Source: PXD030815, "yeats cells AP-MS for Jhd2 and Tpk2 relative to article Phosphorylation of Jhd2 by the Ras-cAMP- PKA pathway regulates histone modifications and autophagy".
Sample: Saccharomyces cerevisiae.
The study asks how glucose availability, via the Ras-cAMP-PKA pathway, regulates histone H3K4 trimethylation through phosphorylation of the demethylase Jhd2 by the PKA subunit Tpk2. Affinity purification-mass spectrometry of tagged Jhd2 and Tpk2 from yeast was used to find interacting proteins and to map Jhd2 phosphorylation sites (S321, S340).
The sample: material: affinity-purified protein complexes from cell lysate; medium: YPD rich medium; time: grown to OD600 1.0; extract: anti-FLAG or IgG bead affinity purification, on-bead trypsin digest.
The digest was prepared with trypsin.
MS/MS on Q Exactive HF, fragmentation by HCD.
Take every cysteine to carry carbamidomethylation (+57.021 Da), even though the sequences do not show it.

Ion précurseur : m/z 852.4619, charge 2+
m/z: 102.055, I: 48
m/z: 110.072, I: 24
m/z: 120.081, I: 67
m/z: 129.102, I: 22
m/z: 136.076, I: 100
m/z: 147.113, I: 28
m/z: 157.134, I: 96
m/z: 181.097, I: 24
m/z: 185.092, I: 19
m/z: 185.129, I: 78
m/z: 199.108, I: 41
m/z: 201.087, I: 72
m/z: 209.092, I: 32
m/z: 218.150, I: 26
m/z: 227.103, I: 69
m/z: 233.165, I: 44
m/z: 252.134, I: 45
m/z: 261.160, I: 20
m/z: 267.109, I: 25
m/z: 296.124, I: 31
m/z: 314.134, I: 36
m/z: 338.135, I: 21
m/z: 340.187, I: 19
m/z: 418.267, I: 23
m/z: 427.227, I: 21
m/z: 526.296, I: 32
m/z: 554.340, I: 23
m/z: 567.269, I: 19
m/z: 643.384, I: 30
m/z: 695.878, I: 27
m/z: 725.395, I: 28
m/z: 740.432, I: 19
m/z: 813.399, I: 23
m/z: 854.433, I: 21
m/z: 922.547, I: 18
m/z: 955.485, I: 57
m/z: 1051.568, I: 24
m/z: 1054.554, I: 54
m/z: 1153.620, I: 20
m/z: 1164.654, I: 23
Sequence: ALEPELEDYLLTVAK (high, 99%)
PTMs: none | Formula: C78H126N16O26 | Calculated monoisotopic mass: 1702.9029 Da | Mass error: +3.7 ppm | Matched intensity: 35% | Backbone bonds with an ion: 7 of 14 | Source protein: Phospholipid-transporting ATPase DRS2 (DRS2, P39524) | Position in protein: 905-919 | Specificity: one end was not made by the enzyme
What each peak is: 102.055 E immonium; 129.102 y1-H2O; 136.076 Y immonium; 147.113 y1; 157.134 a2; 185.129 b2; 218.150 y2; 340.187 internal LEP; 418.267 y4; 695.878 y12++; 1051.568 y9; 1164.654 y10